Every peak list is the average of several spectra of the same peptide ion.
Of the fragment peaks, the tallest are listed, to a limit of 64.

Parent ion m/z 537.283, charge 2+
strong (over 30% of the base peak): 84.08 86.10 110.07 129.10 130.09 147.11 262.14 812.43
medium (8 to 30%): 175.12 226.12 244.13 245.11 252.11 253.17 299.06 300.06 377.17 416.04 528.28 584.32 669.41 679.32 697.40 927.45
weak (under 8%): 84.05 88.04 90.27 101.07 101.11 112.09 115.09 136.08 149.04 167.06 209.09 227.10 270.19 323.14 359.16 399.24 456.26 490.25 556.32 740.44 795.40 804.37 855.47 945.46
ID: LREGQLDDK (prob. 0.99)
PTMs: none
Molecular formula: C44H76N14O17
Calculated mass: 1072.5513 Da
Cleavages seen: 7 of 8
Taxon: Escherichia coli
Annotated peaks: 84.05 E-H2O immonium; 84.08 K-NH3 immonium; 86.10 L/I immonium; 88.04 D immonium; 101.07 Q immonium; 101.11 K immonium; 112.09 R-NH3 immonium; 129.10 y1-H2O; 130.09 y1-NH3; 147.11 y1; 244.13 y2-H2O; 245.11 y2-NH3; 253.17 b2-NH3; 262.14 y2; 270.19 b2; 359.16 y3-H2O; 377.17 y3; 399.24 b3; 456.26 b4; 490.25 y4; 528.28 prec-H2O 2+; 556.32 a5; 584.32 b5; 669.41 a6; 697.40 b6; 795.40 b7-NH3; 804.37 y7; 812.43 b7; 927.45 b8

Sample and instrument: The sample was taken from Escherichia coli. Fragmentation used: HCD.